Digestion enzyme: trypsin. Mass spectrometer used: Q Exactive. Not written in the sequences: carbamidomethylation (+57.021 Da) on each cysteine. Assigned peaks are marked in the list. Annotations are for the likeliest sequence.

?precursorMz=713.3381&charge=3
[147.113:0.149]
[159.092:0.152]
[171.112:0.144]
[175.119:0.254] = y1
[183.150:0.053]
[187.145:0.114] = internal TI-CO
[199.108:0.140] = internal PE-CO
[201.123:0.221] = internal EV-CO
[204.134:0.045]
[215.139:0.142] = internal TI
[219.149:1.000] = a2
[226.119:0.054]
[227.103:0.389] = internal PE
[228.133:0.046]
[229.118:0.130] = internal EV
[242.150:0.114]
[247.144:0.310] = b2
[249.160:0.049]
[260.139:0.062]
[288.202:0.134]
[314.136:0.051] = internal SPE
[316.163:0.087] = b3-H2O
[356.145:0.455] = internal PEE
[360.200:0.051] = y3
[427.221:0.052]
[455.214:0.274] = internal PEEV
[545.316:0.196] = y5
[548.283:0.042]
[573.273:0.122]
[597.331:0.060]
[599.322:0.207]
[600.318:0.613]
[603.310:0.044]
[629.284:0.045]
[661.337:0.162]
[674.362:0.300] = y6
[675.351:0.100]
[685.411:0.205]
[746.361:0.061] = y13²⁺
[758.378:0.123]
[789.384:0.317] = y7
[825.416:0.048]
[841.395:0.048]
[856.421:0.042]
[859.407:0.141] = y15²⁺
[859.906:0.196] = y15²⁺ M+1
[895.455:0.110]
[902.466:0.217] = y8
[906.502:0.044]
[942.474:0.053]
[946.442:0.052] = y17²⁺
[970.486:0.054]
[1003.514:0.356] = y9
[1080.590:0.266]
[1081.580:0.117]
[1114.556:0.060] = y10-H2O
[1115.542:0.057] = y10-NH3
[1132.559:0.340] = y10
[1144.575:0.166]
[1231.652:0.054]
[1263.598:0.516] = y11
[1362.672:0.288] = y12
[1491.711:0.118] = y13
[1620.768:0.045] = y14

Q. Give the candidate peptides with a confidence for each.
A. FVSSPEEVMETIDEGKANR (firm)

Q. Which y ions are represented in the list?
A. y1, y3, y5, y6, y7, y8, y9, y10, y11, y12, y13, y14, y15 and y17.

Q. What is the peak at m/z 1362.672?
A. The peak at m/z 1362.672 is y12: the last 12 residues (VMETIDEGKANR), charge 1+.